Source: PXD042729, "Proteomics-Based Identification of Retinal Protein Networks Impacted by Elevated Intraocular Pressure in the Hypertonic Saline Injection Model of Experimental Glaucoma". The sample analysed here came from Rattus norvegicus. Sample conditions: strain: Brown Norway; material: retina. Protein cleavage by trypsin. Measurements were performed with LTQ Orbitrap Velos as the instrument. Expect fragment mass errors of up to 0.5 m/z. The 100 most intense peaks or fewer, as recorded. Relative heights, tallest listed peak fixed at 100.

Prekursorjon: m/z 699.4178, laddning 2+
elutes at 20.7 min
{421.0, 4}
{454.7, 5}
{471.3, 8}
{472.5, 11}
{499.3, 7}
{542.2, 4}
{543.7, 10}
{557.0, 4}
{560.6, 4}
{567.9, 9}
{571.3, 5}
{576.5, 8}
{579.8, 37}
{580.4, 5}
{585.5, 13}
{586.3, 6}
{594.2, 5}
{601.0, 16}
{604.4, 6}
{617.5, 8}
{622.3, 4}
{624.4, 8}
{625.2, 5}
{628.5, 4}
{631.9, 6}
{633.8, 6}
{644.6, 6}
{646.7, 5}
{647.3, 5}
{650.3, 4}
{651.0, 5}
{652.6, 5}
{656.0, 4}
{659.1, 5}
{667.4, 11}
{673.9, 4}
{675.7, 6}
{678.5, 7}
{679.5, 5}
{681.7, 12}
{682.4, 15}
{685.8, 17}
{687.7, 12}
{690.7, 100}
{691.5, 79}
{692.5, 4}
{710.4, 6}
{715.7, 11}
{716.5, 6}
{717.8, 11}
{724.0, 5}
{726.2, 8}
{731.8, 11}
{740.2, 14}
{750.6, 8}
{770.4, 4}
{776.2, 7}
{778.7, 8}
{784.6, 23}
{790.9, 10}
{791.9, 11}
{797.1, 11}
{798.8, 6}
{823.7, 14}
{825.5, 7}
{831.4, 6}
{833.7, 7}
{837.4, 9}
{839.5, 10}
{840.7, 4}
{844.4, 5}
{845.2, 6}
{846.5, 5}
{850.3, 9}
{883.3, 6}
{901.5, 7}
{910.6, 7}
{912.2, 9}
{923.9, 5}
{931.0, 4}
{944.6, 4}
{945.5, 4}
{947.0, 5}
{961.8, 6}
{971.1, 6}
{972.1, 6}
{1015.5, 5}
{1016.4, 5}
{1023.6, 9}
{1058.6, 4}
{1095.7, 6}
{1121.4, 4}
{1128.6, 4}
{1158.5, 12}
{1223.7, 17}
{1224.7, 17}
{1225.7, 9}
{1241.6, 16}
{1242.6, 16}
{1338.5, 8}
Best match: RIIAASNIALAER, 99%
Calculated monoisotopic mass: 1396.8150 Da; Mass error: +4.3 ppm; Share of listed intensity explained: 22%; Bonds covered: 8 of 12; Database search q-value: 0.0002; Organism: Rattus norvegicus; Precursor neutral mass: 1396.821 Da
Fragment matches:
471.3	y4-NH3
542.2	y5-NH3
690.7	parent-H2O++
839.5	b8
910.6	b9
944.6	y9
1015.5	y10
1023.6	b10
1128.6	y11
1223.7	b12
1224.7	y12-NH3
1225.7	y12-NH3 isotope
1241.6	y12